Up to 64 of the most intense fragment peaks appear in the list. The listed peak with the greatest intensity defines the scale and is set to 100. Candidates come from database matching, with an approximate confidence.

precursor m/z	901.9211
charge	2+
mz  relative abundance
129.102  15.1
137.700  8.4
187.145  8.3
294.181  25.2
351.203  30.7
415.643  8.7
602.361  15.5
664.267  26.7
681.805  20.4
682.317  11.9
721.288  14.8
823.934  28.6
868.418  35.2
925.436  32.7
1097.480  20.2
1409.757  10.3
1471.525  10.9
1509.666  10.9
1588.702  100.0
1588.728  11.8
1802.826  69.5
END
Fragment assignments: [(294.181, "y2"), (868.418, "y7"), (1097.480, "y9"), (681.805, "y11(2+)"), (1588.702, "y13"), (1509.666, "b13"), (129.102, "y1-18"), (187.145, "a2"), (1802.826, "precursor"), (721.288, "internal-PEHQGD[Carbamidomethyl]")]
Interpretation: LTPEHQGD[Carbamidomethyl]PQFSDFK
Confidence in the match: 30%
Could also be: LTPEHQGDPQFSD[Carbamidomethyl]FK, probability 5%; none of these, probability 65%
The peaks do not settle the modification site.
Precursor neutral mass: 1801.828 Da

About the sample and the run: The sample derives from Flavobacterium johnsoniae. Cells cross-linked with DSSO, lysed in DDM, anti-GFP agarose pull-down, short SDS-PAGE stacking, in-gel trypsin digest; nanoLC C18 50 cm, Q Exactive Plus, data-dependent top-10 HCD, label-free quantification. Experimental condition: strain: CJ1827 (streptomycin-resistant derivative of ATCC 17061); material: cell lysate; medium: Casitone Yeast Extract (CYE); extract: anti-GFP co-immunoprecipitation after DSSO cross-linking. Digestion: trypsin. Data were collected on Q Exactive Plus. These are deconvoluted peaks, so an ion of higher charge, the precursor included, can appear at its 1+ m/z.